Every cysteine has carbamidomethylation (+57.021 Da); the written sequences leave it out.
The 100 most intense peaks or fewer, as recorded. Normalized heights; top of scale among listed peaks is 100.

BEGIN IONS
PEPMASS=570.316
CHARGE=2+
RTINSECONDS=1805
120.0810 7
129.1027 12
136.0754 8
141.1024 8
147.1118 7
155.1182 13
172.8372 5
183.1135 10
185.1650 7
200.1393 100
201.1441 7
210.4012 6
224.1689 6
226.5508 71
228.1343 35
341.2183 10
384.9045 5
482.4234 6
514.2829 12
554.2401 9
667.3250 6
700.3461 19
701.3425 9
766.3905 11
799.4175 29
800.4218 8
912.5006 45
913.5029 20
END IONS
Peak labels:
147.1118: y1 +K
514.2829: y4 +HMV
700.3461: y6 +GE
799.4175: y7 +V
912.5006: y8 +L
228.1343: b2 +NI
341.2183: b3 +L
129.1027: y1-H2O
200.1393: a2
201.1441: a2 iso1
800.4218: y7 iso1
913.5029: y8 iso1
Likeliest peptide: NILVGEHMVK, probability 0.99
Mods: none
Formula: C50H86N14O14S
Backbone bonds with an ion: 5 of 9
Residues whose order the peaks leave open: N1-I2, G5-E6, H7-V9

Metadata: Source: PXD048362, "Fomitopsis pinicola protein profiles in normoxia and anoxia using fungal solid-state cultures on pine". Organism: Fomitopsis pinicola. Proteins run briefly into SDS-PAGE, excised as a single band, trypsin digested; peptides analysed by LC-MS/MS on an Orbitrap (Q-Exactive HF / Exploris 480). Digest: trypsin. Spectra from Orbitrap Exploris 480.